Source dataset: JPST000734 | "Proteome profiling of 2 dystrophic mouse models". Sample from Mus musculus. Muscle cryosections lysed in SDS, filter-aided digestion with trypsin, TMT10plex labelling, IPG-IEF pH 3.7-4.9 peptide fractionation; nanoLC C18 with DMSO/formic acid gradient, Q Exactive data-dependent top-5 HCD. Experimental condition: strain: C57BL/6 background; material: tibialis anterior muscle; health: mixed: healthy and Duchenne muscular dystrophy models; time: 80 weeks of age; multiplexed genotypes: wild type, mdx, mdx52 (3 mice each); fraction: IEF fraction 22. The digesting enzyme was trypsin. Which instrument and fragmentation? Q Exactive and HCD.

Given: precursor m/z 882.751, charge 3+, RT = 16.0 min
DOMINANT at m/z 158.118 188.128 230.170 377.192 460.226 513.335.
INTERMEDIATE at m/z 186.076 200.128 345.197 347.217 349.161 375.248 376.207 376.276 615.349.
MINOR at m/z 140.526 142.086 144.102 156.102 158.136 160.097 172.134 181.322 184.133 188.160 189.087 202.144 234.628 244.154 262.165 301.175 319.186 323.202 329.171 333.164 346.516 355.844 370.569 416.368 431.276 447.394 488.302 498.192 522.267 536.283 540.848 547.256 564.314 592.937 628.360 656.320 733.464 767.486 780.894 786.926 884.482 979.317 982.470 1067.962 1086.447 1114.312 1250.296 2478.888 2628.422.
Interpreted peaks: 230.170 intact tag, 345.197 b1, 376.276 y1, 460.226 b2, 513.335 y2, 547.256 b3, 615.349 y6++, 628.360 y3, 780.894 y9++, 1086.447 b8
Best match: [TMT6plex]-DDSHSAEDSEDEK[TMT6plex]DDHK[TMT6plex] [secure]
Modifications: a TMT 6/10/11-plex tag on the N-terminus, a TMT 6/10/11-plex tag on K13 and a TMT 6/10/11-plex tag on K17 | Formula: C99[13C]12H171N26[15N]3O45 | Theoretical neutral mass: 2645.2297 Da | Bond coverage: 8 of 16 | Protein match: Nuclear ubiquitous casein and cyclin-dependent kinase substrate 1 (Nucks1, Q80XU3) | Residues: 71-87 | Taxon: Mus musculus | Residues the ladder does not order: H4-D8, S9-D11, E12-D14